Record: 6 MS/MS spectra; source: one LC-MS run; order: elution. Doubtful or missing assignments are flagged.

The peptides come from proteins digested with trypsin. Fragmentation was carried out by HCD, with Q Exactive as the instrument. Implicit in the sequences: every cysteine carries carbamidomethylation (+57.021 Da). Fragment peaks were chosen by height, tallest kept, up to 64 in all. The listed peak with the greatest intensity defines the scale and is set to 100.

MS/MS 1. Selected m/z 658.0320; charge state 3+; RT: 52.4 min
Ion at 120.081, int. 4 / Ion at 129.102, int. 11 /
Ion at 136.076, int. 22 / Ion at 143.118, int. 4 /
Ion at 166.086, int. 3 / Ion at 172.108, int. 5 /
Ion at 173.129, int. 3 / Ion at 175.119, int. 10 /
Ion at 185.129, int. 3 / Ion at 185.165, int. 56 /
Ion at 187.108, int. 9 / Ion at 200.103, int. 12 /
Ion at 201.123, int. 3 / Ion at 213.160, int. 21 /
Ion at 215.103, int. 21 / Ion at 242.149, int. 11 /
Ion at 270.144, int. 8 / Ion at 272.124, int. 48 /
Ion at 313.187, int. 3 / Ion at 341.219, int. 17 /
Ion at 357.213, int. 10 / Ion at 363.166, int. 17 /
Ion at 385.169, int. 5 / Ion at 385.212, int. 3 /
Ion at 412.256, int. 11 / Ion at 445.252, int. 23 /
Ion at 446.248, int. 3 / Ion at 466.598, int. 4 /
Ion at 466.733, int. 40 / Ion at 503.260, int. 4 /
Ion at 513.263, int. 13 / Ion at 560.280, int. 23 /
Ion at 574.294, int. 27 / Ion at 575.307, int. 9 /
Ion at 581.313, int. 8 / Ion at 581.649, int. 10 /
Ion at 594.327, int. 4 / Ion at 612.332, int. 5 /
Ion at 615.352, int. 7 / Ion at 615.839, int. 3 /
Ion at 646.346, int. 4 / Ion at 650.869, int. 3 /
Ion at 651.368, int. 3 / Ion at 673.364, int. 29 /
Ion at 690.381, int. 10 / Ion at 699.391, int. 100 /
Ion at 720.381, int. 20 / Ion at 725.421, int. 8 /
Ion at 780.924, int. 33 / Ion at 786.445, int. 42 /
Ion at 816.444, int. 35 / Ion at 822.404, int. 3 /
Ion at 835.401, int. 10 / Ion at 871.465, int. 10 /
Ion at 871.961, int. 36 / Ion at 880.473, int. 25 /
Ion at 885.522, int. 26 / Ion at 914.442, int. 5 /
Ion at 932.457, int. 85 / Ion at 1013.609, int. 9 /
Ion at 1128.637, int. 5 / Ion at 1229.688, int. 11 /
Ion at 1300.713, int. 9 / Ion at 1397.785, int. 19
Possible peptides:
  VIQAYPATDKVLVEGVNR (confidence 99%)
Calculated mass: 1971.0789 Da; Intensity explained: 65%; Backbone bonds with an ion: 14 of 17
Peak identities: 175.119 [y1] | 445.252 [y4] | 574.294 [y5] | 673.364 [y6] | 786.445 [y7] | 885.522 [y8] | 1013.609 [y9] | 1128.637 [y10] | 1229.688 [y11] | 615.352 [y11 2+] | 1300.713 [y12] | 650.869 [y12 2+] | 1397.785 [y13] | 699.391 [y13 2+] | 780.924 [y14 2+] | 816.444 [y15 2+] | 880.473 [y16 2+] | 213.160 [b2] | 341.219 [b3] | 412.256 [b4] | 385.212 [y7-NH3 2+] | 690.381 [y13-H2O 2+] | 871.465 [y16-H2O 2+] | 871.961 [y16-NH3 2+] | 185.165 [a2] | 172.108 [QA-CO internal] | 200.103 [QA internal] | 242.149 [IQ internal] | 270.144 [PAT internal] | 313.187 [IQA internal] | 363.166 [QAY internal] | 513.263 [PATDK internal] | 612.332 [PATDKV internal] | 136.076 [imm Y] | 651.368 [y12 2+ M+1]
Likely co-fragmented peptide: DVGIPDNFGQVR (2+), giving 215.103 [b2] | 272.124 [b3] | 720.381 [y6] | 835.401 [y7] | 932.457 [y8]

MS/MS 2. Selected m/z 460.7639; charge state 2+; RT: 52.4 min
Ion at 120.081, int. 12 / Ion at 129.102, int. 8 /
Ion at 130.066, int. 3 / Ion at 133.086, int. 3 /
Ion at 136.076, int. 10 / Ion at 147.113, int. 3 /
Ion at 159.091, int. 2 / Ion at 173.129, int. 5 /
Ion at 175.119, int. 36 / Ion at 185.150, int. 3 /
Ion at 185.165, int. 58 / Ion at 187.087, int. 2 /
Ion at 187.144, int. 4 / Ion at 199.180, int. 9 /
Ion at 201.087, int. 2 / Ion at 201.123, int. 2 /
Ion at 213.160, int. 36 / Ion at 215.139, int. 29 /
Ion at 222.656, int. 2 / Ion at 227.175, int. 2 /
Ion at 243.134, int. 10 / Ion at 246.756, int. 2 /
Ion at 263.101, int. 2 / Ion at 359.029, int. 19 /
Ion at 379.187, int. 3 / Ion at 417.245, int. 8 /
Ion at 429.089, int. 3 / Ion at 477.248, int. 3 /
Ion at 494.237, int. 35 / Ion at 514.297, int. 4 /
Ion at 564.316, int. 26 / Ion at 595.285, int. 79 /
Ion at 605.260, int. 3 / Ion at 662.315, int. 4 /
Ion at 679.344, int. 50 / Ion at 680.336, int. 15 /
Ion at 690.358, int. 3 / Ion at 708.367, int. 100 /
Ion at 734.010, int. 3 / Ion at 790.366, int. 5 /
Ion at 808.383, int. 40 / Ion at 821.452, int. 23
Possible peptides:
  VLITGFDR (confidence 90%)
Calculated mass: 919.5127 Da; Intensity explained: 64%; Backbone bonds with an ion: 5 of 7
Peak identities: 175.119 [y1] | 494.237 [y4] | 595.285 [y5] | 708.367 [y6] | 821.452 [y7] | 213.160 [b2] | 690.358 [y6-H2O] | 185.165 [a2] | 187.144 [IT-CO internal] | 199.180 [LI-CO internal] | 215.139 [IT internal] | 227.175 [LI internal] | 263.101 [FD internal] | 120.081 [imm F]
Likely co-fragmented peptide: IEDFLER (2+), giving 243.134 [b2] | 417.245 [y3] | 564.316 [y4] | 679.344 [y5] | 808.383 [y6]

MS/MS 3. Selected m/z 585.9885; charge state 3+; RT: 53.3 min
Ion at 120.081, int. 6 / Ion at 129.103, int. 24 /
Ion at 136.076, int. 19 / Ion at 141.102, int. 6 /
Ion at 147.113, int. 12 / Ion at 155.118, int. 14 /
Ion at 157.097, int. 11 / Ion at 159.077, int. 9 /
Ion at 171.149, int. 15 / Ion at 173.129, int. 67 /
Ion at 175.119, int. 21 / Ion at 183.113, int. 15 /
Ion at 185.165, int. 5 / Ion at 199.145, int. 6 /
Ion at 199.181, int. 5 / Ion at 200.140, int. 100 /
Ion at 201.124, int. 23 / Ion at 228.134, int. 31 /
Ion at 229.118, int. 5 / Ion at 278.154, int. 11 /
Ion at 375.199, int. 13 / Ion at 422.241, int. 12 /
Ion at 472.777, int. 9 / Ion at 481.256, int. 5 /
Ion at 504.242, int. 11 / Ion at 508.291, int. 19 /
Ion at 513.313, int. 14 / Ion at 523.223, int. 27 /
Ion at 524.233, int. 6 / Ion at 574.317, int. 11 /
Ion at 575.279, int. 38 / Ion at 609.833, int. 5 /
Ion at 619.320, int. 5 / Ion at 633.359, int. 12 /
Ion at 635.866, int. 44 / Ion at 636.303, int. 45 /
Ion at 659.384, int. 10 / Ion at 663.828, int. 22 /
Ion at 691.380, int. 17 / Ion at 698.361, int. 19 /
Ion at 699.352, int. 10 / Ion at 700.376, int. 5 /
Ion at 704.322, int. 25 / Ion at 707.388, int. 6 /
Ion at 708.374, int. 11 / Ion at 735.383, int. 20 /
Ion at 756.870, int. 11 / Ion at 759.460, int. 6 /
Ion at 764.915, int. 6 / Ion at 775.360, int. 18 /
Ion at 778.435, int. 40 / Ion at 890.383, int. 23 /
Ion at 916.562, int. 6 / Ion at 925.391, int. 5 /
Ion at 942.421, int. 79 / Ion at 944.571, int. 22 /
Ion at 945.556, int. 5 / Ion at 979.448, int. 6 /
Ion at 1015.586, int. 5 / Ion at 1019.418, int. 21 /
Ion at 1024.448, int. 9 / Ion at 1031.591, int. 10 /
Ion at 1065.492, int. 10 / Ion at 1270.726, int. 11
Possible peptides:
  VQLGDLDAPTITAEGKK (confidence 75%)
  TVGVEPAADGKGVVVVMK (confidence 10%)
Peak identities (top candidate): 147.113 [y1] | 633.359 [y6] | 472.777 [y9 2+] | 1015.586 [y10] | 508.291 [y10 2+] | 708.374 [y14 2+] | 764.915 [y15 2+] | 228.134 [b2] | 129.103 [y1-H2O] | 200.140 [a2]
Likely co-fragmented peptide: AHADQLVEDAEAEAER (3+), giving 175.119 [y1] | 375.199 [y3] | 504.242 [y4] | 523.223 [b5] | 575.279 [y5] | 704.322 [y6] | 735.383 [b7] | 775.360 [y7] | 890.383 [y8] | 979.448 [b9]

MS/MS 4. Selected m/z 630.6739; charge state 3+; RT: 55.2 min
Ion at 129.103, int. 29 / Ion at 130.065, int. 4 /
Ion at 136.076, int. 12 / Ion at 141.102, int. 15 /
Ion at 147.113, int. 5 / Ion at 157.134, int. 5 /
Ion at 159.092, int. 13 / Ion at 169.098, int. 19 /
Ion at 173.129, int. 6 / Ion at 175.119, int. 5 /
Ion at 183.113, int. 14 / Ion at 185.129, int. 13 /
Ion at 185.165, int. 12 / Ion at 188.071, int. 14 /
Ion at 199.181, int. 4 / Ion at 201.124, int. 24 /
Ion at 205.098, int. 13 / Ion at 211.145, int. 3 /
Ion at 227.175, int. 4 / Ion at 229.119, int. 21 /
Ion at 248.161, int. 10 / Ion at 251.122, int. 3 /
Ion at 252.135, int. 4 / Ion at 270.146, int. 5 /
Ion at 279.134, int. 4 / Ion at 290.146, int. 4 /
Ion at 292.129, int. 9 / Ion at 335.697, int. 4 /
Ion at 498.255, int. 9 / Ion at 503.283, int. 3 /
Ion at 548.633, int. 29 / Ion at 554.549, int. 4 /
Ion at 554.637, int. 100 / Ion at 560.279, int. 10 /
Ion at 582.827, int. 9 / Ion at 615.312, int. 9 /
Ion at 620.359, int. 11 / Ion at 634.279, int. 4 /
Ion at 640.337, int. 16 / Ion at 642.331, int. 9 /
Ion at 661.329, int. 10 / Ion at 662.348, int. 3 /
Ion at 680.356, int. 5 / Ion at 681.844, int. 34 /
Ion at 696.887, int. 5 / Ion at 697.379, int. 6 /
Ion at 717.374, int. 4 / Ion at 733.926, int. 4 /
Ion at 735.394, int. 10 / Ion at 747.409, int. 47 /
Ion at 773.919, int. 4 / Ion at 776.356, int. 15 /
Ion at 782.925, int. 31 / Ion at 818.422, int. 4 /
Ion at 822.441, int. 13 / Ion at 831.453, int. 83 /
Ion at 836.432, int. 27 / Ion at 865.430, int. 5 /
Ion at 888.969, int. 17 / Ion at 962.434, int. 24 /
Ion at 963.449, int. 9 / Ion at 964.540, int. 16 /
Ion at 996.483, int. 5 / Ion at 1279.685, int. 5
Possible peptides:
  IDPATIDSLKTDSATLTK (confidence 99%)
Calculated mass: 1888.9993 Da; Intensity explained: 62%; Backbone bonds with an ion: 13 of 17
Peak identities: 147.113 [y1] | 248.161 [y2] | 620.359 [y6] | 735.394 [y7] | 836.432 [y8] | 964.540 [y9] | 582.827 [y11 2+] | 1279.685 [y12] | 640.337 [y12 2+] | 696.887 [y13 2+] | 747.409 [y14 2+] | 782.925 [y15 2+] | 831.453 [y16 2+] | 554.637 [y16 3+] | 888.969 [y17 2+] | 229.119 [b2] | 498.255 [b5] | 129.103 [y1-H2O] | 717.374 [y7-H2O] | 818.422 [y8-H2O] | 773.919 [y15-H2O 2+] | 822.441 [y16-H2O 2+] | 201.124 [a2] | 141.102 [PA-CO internal] | 169.098 [PA internal] | 252.135 [PAT-H2O internal] | 270.146 [PAT internal]

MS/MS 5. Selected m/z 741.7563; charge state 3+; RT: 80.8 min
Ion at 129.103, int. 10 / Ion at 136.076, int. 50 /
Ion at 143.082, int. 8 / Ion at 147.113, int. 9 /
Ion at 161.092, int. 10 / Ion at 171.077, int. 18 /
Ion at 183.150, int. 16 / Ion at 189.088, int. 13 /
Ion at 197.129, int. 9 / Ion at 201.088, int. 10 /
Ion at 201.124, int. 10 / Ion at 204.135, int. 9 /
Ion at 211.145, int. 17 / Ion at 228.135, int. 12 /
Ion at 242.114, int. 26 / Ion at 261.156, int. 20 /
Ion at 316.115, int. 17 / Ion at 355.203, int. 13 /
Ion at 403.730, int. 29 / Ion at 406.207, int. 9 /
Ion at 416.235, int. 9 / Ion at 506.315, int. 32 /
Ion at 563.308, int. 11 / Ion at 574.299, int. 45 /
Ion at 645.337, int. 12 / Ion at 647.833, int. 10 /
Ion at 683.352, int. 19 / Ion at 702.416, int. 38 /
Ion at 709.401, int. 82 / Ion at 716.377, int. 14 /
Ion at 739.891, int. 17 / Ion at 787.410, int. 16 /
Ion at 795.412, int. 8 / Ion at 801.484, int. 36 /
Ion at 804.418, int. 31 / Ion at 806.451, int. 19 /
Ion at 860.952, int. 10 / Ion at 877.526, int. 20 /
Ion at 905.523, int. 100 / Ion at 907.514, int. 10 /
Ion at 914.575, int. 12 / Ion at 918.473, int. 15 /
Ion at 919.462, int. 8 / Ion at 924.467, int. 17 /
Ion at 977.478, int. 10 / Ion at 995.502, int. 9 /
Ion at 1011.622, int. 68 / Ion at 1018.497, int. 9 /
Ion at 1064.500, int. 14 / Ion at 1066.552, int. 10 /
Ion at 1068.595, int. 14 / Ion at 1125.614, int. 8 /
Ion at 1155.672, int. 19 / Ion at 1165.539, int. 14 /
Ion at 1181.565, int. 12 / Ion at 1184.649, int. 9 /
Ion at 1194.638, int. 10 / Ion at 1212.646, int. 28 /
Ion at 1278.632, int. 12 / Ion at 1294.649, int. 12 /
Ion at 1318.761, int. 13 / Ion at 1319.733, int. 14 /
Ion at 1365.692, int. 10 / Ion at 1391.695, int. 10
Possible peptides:
  RPLINDPVYGSPLVTQLVNK (confidence 99%)
Calculated mass: 2222.2423 Da; Intensity explained: 60%; Backbone bonds with an ion: 11 of 19
Peak identities: 147.113 [y1] | 261.156 [y2] | 702.416 [y6] | 801.484 [y7] | 914.575 [y8] | 1011.622 [y9] | 506.315 [y9 2+] | 1155.672 [y11] | 709.401 [b6] | 355.203 [b6 2+] | 806.451 [b7] | 403.730 [b7 2+] | 905.523 [b8] | 1068.595 [b9] | 1125.614 [b10] | 563.308 [b10 2+] | 1212.646 [b11] | 129.103 [y1-H2O] | 1194.638 [b11-H2O] | 877.526 [a8] | 1184.649 [a11] | 183.150 [PL-CO internal] | 197.129 [PV internal] | 201.124 [VT internal] | 211.145 [PL internal] | 228.135 [IN internal] | 242.114 [GSP internal] | 136.076 [imm Y]

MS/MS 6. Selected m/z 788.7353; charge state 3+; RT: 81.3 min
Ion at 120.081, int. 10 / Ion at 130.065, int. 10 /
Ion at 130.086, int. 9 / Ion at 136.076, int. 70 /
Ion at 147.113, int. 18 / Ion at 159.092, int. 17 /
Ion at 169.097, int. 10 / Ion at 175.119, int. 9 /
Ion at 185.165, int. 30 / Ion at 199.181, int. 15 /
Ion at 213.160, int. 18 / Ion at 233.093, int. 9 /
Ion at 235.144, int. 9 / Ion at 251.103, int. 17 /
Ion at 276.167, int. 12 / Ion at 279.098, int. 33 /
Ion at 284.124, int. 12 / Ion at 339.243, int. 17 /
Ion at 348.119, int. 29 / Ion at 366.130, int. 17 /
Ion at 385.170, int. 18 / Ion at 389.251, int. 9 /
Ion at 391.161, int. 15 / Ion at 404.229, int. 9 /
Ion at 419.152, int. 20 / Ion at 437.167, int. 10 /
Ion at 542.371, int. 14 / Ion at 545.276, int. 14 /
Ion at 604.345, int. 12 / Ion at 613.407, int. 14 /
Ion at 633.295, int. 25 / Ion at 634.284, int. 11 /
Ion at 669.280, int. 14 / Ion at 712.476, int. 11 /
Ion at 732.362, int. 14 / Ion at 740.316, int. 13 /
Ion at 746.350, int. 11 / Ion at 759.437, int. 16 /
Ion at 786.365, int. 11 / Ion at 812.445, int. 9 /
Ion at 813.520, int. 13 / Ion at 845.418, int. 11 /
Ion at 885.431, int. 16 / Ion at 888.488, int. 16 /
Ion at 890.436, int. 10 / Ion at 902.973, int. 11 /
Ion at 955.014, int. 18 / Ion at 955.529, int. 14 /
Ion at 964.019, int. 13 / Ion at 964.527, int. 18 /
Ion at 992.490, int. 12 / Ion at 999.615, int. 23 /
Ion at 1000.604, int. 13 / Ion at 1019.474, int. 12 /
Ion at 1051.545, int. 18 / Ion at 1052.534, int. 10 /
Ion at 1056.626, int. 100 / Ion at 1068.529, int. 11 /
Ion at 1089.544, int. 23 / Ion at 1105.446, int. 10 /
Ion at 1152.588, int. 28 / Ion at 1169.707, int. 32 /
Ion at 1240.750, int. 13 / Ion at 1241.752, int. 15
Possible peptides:
  VLFNELLPADYPFVNEQMPK (confidence 90%)
Calculated mass: 2363.1872 Da; Intensity explained: 23%; Backbone bonds with an ion: 6 of 19
Peak identities: 147.113 [y1] | 746.350 [y6] | 845.418 [y7] | 992.490 [y8] | 1089.544 [y9] | 545.276 [y9 2+] | 213.160 [b2] | 130.086 [y1-NH3] | 185.165 [a2] | 284.124 [PAD internal] | 391.161 [FNE internal] | 120.081 [imm F] | 136.076 [imm Y]